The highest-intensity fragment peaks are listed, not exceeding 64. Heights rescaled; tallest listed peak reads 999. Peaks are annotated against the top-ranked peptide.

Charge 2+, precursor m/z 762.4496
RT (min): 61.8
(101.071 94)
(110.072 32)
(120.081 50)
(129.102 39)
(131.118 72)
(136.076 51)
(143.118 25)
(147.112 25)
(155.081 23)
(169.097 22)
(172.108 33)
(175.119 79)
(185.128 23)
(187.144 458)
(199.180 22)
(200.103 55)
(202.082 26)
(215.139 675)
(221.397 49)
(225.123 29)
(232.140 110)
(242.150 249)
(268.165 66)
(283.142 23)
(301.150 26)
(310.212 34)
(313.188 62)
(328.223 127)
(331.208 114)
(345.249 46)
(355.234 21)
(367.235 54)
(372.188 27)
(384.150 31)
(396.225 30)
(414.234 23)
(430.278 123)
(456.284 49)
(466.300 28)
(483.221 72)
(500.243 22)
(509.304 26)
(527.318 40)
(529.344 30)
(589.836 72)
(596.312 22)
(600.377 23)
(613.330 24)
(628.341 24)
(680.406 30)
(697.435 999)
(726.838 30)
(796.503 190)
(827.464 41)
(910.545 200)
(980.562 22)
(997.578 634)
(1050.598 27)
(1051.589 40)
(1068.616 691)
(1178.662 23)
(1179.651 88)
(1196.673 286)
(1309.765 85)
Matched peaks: 175.119: y1 +R, 232.140: y2 +G, 331.208: y3 +V, 430.278: y4 +V, 529.344: y5 +V, 600.377: y6 +A, 697.435: y7 +P, 796.503: y8 +V, 910.545: y9 +N, 997.578: y10 +S, 1068.616: y11 +A, 1196.673: y12 +Q, 1309.765: y13 +L, 215.139: b2 +TL, 328.223: b3 +L, 456.284: b4 +Q, 527.318: b5 +A, 827.464: b8 +SNV, 680.406: y7-NH3, 1050.598: y11-H2O, 1051.589: y11-NH3, 1178.662: y12-H2O, 1179.651: y12-NH3, 589.836: y12-H2O 2+, 310.212: b3-H2O, 509.304: b5-H2O, 187.144: a2, 169.097: internal PA, 172.108: internal QA-CO, 200.103: internal QA, 202.082: internal SN, 242.150: internal LQ, 268.165: internal VPA, 283.142: internal SNV-H2O, 301.150: internal SNV, 313.188: internal LQA, 355.234: internal LLQ, 367.235: internal VPAV, 372.188: internal ASNV, 466.300: internal PAVVV, 101.071: imm Q
Shortlist: {"TLLQASNVPAVVVGR": "99%"}
Error: +1.0 ppm; Share of listed intensity explained: 89%; Cleavages seen: 13 of 14; Protein match: Mannose-P-dolichol utilization defect 1 protein (MPDU1, O75352); Location: 155-169; Taxon: Homo sapiens; Order taken from the database: T1-L2

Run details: The biological source of the sample is Homo sapiens. Recorded for this sample: material: liver tissue; method: LC-MS/MS, Q Exactive HF. Ion dissociation was performed by HCD.